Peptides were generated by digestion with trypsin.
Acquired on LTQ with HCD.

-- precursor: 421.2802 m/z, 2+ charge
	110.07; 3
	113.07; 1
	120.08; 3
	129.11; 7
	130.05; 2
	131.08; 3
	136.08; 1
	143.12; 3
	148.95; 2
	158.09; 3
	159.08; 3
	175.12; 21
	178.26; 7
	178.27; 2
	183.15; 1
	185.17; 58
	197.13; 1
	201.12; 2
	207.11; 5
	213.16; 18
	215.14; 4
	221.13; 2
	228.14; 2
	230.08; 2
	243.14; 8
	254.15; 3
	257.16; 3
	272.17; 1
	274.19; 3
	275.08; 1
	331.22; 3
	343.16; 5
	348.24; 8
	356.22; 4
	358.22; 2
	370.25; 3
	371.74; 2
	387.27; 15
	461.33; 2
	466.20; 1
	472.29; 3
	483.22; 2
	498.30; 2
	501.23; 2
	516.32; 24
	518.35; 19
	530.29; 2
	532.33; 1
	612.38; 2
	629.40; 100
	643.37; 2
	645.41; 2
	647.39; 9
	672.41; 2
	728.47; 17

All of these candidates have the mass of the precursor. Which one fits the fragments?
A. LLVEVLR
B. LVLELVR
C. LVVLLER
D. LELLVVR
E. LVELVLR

Best fit: B
The counts of b and y ions that match are 4 for A, 7 for B, 4 for C, 5 for D and 5 for E.

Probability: 0.99
Labelled peaks: {"y5": 629.40, "a2": 185.17, "y4": 516.32, "y1": 175.12, "b2": 213.16, "y6": 728.47, "y3": 387.27, "int LE": 243.14, "int LE-CO": 215.14, "int LEL": 356.22, "y2": 274.19, "y2-NH3": 257.16, "y3-NH3": 370.25, "y1-NH3": 158.09, "y4-H2O": 498.30, "y5-NH3": 612.38}